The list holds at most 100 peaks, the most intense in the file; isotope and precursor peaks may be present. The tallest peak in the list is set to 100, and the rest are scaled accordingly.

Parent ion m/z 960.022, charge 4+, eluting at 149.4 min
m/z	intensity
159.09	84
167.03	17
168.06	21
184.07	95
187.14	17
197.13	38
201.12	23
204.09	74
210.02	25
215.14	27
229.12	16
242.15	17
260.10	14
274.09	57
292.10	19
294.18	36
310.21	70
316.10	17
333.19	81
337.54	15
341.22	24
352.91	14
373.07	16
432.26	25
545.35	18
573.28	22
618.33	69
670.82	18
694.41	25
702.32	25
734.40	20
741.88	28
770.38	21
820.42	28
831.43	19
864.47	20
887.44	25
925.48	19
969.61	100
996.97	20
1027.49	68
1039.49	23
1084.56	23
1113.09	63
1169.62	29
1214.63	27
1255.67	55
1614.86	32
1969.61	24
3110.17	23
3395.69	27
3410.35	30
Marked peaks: y2 333.19; y3 432.26; y4 545.35; y8 969.61; y14 1614.86; y16^3+ 618.33; y19^2+ 1084.56; y20^2+ 1113.09; y21^2+ 1169.62; y23^2+ 1255.67; b2 215.14; b11 1214.63; y31-NH3 3395.69; b2-H2O 197.13; b3-H2O 310.21; b7-H2O 694.41; a2 187.14; int. SI 201.12; int. QI 242.15; imm(W) 159.09
Peptide call: ITLPSSITSWQITAIGLSN[Deamidated]THGIC[Carbamidomethyl]VSEPLTLIVWK [80%]
Precursor neutral mass: 3836.059 Da

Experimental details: The material is from Salmo salar. Sample conditions: material: blood plasma. Proteolytic enzyme: trypsin. The measurements were made on Q Exactive.